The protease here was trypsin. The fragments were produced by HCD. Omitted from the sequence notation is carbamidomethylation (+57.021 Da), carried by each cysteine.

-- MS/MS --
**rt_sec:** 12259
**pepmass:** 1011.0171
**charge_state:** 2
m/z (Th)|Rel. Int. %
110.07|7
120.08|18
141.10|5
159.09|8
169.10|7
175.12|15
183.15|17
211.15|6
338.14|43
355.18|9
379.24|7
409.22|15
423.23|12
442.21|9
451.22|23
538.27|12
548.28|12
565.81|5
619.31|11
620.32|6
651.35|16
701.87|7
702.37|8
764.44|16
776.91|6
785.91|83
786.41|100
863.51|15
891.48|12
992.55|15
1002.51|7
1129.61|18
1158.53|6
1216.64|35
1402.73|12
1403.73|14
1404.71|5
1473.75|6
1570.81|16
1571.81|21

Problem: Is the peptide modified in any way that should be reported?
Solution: Yes. On the peptide: cyclisation to pyroglutamate on the N-terminus.

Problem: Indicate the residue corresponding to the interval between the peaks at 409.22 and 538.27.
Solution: Subtraction gives 129.05, which matches the residue mass of glutamate (E) (129.04).

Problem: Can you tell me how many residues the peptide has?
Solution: Residue count: 17.

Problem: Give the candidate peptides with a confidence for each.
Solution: (pyro)-QEPLPAWSHEVILESFR
Certainty: confident
Runners-up: none found

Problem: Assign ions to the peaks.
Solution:
  110.07 imm(H)
  120.08 imm(F)
  141.10 internal PA-CO
  159.09 imm(W)
  169.10 internal PA
  175.12 y1
  183.15 internal PL-CO
  211.15 internal PL
  338.14 b3
  355.18 internal PAW
  379.24 internal PLPA
  409.22 y3
  423.23 a4
  442.21 internal PAWS
  451.22 b4
  538.27 y4
  548.28 b5
  619.31 b6
  651.35 y5
  701.87 y11++
  702.37 y11++ 13C
  764.44 y6
  776.91 y13-H2O++
  785.91 y13++
  786.41 y13++ 13C
  863.51 y7
  992.55 y8
  1002.51 parent-NH3++
  1129.61 y9
  1158.53 b10
  1216.64 y10
  1402.73 y11
  1403.73 y11 13C
  1473.75 y12
  1570.81 y13
  1571.81 y13 13C

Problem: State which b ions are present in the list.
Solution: b3, b4, b5, b6 and b10.

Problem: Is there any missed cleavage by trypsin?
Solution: None present.